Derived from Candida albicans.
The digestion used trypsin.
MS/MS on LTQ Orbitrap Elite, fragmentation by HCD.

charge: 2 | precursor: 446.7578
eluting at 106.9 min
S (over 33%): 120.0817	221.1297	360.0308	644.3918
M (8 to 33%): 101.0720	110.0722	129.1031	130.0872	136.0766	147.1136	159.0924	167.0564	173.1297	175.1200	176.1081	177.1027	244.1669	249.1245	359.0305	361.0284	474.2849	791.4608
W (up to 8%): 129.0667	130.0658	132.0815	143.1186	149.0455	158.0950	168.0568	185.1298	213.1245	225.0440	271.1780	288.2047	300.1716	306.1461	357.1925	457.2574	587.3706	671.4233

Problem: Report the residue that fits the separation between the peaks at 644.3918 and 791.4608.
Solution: Gap: 147.0690 | Match: phenylalanine (F) | Residue mass: 147.0684

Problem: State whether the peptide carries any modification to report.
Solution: No modifications to list.

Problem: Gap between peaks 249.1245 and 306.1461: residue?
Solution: That is a gap of 57.0216, so it matches glycine (G) (residue mass 57.0215).

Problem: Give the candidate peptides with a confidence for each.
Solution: TFGIWLR
Confidence in the match: 99%
Also possible: -

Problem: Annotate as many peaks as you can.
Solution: y1 (175.1200), y2 (288.2047), y3 (474.2849), y4 (587.3706), y5 (644.3918), y6 (791.4608), b2 (249.1245), b3 (306.1461), y1-NH3 (158.0950), y2-NH3 (271.1780), y3-NH3 (457.2574), a2 (221.1297), internal-IW (300.1716), internal-GIW (357.1925), imm. F (120.0817), imm. W (159.0924)